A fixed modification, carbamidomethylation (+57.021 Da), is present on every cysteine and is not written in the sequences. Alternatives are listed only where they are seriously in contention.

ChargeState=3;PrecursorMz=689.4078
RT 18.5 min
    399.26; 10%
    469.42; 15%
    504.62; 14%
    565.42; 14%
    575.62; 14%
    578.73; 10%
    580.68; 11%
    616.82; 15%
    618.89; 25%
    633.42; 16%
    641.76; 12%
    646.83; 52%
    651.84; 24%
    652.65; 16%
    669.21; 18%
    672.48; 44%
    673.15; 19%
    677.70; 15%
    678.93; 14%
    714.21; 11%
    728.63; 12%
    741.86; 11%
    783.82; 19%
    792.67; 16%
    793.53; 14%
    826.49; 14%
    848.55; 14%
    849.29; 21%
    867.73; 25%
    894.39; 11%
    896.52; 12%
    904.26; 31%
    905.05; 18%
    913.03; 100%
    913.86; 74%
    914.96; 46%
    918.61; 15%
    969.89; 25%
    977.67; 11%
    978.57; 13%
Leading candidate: IKELTNICSPIISKPKPK
Probability correct: 90%
Not ruled out: none
PTMs: only the fixed ones | Elemental formula: C93H164N24O26S | Mass error: +2.2 ppm | Matched intensity: 17% | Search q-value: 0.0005 | From protein: Heat shock 70 kDa protein 4 (Hspa4, O88600) | Protein positions: 772-789
Matched peaks:
y4: 469.42
y9 2+: 504.62
y13 2+: 741.86
y16 2+: 913.03
b10 2+: 578.73

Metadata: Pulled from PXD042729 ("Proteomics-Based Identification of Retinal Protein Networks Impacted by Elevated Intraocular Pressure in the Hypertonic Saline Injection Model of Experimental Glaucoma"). Source organism: Rattus norvegicus. Sample details: strain: Brown Norway; material: retina; health: ocular hypertension; treatment: hypertonic saline episcleral vein injection; time: 3 weeks after ocular hypertension. The sample was digested using trypsin. Acquisition was done on LTQ Orbitrap Velos. Low-resolution MS/MS; allow 0.5 m/z on fragment masses.